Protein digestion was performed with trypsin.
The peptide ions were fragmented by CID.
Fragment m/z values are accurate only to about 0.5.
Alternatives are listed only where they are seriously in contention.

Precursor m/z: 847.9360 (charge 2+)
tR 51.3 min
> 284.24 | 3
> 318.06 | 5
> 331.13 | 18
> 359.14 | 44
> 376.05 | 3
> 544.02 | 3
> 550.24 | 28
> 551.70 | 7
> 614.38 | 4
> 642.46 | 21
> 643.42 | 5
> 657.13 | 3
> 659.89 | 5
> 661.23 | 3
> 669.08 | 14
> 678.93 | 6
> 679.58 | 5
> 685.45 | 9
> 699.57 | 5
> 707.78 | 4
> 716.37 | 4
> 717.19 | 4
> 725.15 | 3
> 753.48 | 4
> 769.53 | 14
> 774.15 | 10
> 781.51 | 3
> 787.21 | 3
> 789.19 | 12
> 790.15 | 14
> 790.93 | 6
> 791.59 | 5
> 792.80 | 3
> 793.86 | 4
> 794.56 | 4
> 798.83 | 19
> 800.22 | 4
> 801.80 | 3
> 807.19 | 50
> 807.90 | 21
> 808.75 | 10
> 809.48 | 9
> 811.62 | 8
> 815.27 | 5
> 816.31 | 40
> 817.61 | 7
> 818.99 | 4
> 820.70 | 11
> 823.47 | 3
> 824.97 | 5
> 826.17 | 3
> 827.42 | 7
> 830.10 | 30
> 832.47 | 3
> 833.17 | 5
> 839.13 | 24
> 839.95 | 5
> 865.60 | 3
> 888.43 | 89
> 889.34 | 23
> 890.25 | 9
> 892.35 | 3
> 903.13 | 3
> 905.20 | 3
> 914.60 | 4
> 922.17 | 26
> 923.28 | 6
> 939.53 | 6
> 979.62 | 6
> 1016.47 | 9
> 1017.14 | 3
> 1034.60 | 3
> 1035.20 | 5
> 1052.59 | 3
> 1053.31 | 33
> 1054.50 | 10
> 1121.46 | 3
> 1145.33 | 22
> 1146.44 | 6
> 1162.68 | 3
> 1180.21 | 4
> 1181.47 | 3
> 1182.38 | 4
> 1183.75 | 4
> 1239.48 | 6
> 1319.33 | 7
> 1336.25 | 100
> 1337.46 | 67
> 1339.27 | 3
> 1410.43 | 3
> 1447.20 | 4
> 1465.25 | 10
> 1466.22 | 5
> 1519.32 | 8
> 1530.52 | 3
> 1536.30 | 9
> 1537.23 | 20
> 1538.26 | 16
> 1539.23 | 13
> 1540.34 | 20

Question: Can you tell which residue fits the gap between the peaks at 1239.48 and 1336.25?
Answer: Observed 96.77, residue mass 97.05, matched to proline (P).

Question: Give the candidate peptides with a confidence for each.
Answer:
1. (+229.16)-EPSVMDQESSK(+229.16), 99%

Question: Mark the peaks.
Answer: 376.05 is y1; 550.24 is y3; 807.19 is y5; 922.17 is y6; 1053.31 is y7; 1239.48 is y9; 1336.25 is y10; 669.08 is y10++; 359.14 is b1; 642.46 is b4; 888.43 is b6; 1016.47 is b7; 1145.33 is b8; 661.23 is y4-H2O; 789.19 is y5-H2O; 790.15 is y5-NH3; 331.13 is a1; 614.38 is a4; 839.13 is precursor-H2O++; 643.42 is b4 isotope; 889.34 is b6 isotope; 923.28 is y6 isotope; 1054.50 is y7 isotope; 1146.44 is b8 isotope